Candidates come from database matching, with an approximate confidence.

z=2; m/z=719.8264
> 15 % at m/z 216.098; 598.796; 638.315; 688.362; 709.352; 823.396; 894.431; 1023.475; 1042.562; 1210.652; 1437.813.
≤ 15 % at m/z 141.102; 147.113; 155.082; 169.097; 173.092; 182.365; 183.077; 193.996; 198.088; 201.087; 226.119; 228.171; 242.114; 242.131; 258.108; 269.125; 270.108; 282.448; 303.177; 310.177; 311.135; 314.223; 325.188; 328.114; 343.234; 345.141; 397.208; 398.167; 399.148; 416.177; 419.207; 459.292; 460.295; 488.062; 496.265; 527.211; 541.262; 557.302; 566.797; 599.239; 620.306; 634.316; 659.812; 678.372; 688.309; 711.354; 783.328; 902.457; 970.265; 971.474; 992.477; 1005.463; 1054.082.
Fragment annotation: 147.113: y1 +K, 310.177: y2 +Y, 397.208: y3 +S, 541.262: y5 +GS, 638.315: y6 +P, 709.352: y7 +A, 823.396: y8 +N, 894.431: y9 +A, 1023.475: y10 +E, 201.087: b2 +EA, 416.177: b4 +SQ, 620.306: y6-H2O, 1005.463: y10-H2O, 183.077: b2-H2O, 270.108: b3-H2O, 398.167: b4-H2O, 399.148: b4-NH3, 527.211: b5-H2O, 783.328: b8-H2O, 173.092: a2, 141.102: internal AP-CO, 155.082: internal PG, 169.097: internal AP, 198.088: internal SQ-H2O, 216.098: internal SQ, 226.119: internal APG, 242.114: internal PGS, 258.108: internal QE, 345.141: internal SQE
Sequence: EASQEANAPGSSYK (99%)
PTMs: none; Elemental formula: C59H91N17O25; Monoisotopic mass: 1437.6372 Da; Precursor error: +0.7 ppm; Explained intensity: 47%; Protein match: Probable RNA-binding protein 19 (Rbm19, Q8R3C6); Residues: 481-494; Species: Mus musculus

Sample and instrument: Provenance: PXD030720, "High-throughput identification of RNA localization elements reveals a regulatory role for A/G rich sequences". Species sampled: Mus musculus. Experimental condition: material: RNA pull-down eluate from differentiated neuronal cell lysate; extract: desthiobiotinylated RNA affinity purification. The proteins had been digested by trypsin. The experiment used Q Exactive HF as its mass spectrometer. Where isotope peaks gave a fragment's charge, it was converted to its singly charged m/z.